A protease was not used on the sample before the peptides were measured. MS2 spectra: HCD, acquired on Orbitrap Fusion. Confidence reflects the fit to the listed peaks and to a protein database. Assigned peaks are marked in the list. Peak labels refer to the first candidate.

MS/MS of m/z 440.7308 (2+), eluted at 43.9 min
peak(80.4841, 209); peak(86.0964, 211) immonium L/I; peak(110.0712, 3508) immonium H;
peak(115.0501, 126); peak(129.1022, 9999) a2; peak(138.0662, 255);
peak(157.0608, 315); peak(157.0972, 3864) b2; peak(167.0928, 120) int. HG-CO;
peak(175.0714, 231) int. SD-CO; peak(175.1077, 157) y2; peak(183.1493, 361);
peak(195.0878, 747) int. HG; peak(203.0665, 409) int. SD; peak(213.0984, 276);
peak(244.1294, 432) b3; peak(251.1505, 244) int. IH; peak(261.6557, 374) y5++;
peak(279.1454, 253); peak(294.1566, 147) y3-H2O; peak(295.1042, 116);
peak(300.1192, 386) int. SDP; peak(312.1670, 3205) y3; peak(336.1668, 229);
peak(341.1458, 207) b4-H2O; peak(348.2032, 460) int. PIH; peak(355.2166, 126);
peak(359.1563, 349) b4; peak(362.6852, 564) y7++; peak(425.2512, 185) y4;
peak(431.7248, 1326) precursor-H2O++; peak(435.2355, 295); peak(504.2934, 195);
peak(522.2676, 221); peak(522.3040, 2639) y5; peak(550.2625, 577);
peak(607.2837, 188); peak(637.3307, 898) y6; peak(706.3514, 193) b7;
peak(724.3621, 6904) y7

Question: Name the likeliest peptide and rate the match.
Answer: GVSDPIHGV
Chance of being right: 0.99

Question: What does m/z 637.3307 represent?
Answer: The signal at m/z 637.3307 is annotated y6: the last 6 residues (DPIHGV), charge 1+.